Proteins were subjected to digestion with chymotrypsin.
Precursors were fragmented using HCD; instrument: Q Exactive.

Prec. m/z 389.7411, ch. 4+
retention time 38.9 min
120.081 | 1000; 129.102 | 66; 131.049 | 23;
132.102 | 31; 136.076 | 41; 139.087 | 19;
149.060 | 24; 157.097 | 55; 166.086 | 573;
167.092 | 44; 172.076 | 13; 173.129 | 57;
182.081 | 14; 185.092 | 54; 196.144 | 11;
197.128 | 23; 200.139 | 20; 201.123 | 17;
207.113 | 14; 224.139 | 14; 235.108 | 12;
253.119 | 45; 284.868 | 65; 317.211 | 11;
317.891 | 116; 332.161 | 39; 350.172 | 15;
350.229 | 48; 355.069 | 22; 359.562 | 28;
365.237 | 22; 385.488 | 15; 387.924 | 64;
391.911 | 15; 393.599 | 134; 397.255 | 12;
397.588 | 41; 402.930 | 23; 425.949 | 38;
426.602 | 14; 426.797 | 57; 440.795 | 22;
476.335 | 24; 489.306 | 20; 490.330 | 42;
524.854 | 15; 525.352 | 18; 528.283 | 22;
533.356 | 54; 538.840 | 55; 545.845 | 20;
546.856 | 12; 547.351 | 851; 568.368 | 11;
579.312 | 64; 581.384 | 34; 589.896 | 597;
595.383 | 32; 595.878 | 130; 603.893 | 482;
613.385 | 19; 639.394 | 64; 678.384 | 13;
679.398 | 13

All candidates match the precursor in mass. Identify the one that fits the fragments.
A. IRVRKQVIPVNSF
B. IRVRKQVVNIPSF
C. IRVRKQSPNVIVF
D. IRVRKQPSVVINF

Answer: B (IRVRKQVVNIPSF). b and y ion matches: 4 for A, 9 for B, 2 for C and 3 for D.

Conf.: 99%
Peak identities:
immonium F	120.081
internal-PS-CO	157.097
y1	166.086
y1 13C	167.092
internal-PS	185.092
y2-H2O	235.108
y2	253.119
y3-H2O	332.161
y3	350.172
b9+++	365.237
p-NH3++++	385.488
b10+++	402.930
b7++	440.795
b8++	490.330
b9-NH3++	538.840
b9++	547.351
b10-NH3++	595.383
b10++	603.893